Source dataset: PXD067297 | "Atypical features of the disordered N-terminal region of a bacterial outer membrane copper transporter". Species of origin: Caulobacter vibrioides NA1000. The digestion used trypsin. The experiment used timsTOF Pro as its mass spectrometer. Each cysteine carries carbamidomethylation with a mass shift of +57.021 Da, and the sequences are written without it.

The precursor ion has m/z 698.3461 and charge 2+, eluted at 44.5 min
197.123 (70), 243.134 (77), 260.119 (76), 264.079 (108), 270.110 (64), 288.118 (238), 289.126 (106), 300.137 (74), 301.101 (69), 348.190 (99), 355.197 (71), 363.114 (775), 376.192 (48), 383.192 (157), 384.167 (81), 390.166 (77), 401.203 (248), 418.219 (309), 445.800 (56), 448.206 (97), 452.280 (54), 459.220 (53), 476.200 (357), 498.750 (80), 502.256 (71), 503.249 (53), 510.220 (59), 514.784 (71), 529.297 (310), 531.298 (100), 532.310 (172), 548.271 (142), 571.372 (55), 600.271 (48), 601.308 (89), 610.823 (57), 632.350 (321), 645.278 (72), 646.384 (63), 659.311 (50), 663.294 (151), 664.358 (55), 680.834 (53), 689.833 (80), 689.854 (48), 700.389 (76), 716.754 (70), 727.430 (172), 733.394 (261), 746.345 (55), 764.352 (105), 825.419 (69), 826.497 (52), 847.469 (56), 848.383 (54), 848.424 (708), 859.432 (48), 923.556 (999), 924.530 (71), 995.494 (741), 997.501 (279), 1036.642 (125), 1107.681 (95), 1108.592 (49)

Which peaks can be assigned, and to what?
243.134: internal-EI; 260.119: a3; 270.110: b3-H2O; 288.118: b3; 383.192: b4-H2O; 401.203: b4; 418.219: y3; 531.298: y4; 548.271: b5; 632.350: y5; 645.278: b6-H2O; 663.294: b6; 689.833: precursor-NH3++; 733.394: y6; 764.352: b7; 848.424: y7; 995.494: y8

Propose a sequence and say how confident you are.
  SAEIFDTTIGWR (confidence 99%)

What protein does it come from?
3-oxoadipyl-CoA thiolase (CCNA_02490, A0A0H3C9X2), residues 137 to 148; the same sequence is also encoded elsewhere (other genes: 1).